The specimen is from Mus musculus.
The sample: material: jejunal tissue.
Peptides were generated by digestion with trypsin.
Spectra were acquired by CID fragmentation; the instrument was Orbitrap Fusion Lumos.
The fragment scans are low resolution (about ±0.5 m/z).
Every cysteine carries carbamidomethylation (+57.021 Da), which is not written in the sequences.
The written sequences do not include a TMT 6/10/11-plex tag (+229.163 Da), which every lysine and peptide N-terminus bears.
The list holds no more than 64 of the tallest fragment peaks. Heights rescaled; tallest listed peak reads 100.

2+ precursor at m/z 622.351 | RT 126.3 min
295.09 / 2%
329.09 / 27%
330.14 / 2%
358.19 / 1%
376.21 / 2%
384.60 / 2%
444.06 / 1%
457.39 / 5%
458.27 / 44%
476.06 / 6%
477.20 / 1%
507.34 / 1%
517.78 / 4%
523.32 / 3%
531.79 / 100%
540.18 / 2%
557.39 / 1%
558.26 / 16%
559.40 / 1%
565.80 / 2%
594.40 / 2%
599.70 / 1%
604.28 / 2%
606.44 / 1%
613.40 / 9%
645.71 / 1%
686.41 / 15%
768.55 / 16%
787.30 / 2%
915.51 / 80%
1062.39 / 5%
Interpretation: QVTPLFFY - 0.99
Mods: only the fixed ones | Matched intensity: 64% | Bond coverage: 5 of 7 | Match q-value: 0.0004 | Precursor neutral mass: 1242.687 Da | Peptide ends: one end was not made by the enzyme
Ion assignments:
mz,ion
329.09,y2
476.06,y3
686.41,y5
787.30,y6
457.39,b2
558.26,b3
768.55,b5
915.51,b6
1062.39,b7
458.27,y3-H2O
613.40,precursor-H2O++
477.20,y3 13C
559.40,b3 13C